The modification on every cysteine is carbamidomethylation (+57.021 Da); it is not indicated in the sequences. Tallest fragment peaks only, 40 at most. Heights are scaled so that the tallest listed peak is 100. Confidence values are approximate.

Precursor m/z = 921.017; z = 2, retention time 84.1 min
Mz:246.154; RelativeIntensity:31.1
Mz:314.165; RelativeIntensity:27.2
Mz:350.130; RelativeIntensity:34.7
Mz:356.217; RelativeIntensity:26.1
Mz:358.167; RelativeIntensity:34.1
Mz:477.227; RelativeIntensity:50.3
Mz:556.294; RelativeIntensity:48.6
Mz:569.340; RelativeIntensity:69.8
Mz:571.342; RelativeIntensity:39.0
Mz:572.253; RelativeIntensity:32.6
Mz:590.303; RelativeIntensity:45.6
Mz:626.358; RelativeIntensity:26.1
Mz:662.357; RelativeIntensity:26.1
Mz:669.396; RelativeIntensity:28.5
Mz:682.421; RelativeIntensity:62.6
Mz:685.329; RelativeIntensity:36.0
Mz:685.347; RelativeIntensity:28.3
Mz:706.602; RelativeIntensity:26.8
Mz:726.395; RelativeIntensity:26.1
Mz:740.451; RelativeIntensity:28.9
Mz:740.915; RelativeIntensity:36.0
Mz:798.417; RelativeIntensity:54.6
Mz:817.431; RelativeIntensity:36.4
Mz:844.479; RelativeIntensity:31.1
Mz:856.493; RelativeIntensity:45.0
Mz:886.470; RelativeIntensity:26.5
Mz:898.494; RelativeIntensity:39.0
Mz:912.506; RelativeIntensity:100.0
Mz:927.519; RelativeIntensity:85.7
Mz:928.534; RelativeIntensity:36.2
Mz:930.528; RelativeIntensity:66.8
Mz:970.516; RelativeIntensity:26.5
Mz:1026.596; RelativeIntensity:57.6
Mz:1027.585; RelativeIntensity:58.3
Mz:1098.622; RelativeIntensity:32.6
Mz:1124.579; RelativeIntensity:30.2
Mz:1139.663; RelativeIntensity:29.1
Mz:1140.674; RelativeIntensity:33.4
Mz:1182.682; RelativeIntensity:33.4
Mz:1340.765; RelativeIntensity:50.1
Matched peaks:
477.227  y4
590.303  y5
817.431  y7
930.528  y8
798.417  b7
626.358  b11²⁺
1026.596  y9-NH3
912.506  p-NH3²⁺
Interpretation: VFDSLVHIINLLQDSK (90%)
Mods: none
Molecular formula: C84H137N21O25
Monoisotopic mass: 1840.0094 Da
Intensity explained: 27%
Backbone bonds with an ion: 5 of 15
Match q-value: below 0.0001
Species: Homo sapiens
Observed mass: 1840.019 Da

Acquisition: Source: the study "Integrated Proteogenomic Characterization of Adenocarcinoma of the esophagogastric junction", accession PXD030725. The specimen is from Homo sapiens. Sample details: material: esophagogastric junction tissue. Enzyme: trypsin. Note that the instrument was autoflex.